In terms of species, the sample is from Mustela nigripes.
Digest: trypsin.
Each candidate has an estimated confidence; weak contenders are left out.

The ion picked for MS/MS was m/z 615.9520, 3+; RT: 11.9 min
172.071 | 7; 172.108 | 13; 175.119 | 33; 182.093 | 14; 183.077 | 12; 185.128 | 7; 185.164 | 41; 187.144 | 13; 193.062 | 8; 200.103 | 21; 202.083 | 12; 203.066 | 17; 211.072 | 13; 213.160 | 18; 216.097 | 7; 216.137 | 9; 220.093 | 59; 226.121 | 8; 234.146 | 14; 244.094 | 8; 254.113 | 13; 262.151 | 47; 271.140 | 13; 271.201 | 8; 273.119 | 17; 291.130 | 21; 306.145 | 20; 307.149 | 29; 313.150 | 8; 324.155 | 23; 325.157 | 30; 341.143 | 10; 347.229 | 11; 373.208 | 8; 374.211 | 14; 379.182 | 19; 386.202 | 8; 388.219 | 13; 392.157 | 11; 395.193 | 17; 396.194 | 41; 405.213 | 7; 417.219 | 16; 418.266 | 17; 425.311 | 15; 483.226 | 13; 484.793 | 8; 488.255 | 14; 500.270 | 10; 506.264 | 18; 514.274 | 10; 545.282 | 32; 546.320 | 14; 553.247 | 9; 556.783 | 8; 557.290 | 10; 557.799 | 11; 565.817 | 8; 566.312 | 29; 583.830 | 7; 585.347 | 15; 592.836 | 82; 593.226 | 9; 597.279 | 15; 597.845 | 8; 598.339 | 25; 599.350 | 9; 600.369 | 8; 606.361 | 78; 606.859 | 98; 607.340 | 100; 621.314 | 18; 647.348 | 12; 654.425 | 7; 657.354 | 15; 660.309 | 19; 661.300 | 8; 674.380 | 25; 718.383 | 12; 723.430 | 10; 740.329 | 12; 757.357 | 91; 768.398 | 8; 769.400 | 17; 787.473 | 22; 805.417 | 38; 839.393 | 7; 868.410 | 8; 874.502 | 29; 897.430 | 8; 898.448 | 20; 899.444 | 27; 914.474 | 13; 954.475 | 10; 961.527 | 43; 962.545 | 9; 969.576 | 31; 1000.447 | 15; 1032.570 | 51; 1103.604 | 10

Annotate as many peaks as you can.
175.12: y1, 185.16: a2, 213.16: b2, 379.18: y7^2, 417.22: y4, 500.27: b5, 545.28: y5, 660.31: y6, 740.33: y7-17, 757.36: y7, 1000.45: y9

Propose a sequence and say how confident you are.
LVASEMSQNEPDQGGQR
Conf.: 0.99
Apparently also in the isolation window: QAASSLQQASLK, charge 2, m/z 616.33; its peaks: 200.10: b2, 271.14: b3, 347.23: y3, 418.27: y4, 674.38: y6, 787.47: y7, 874.50: y8, 961.53: y9, 1032.57: y10, 1103.60: y11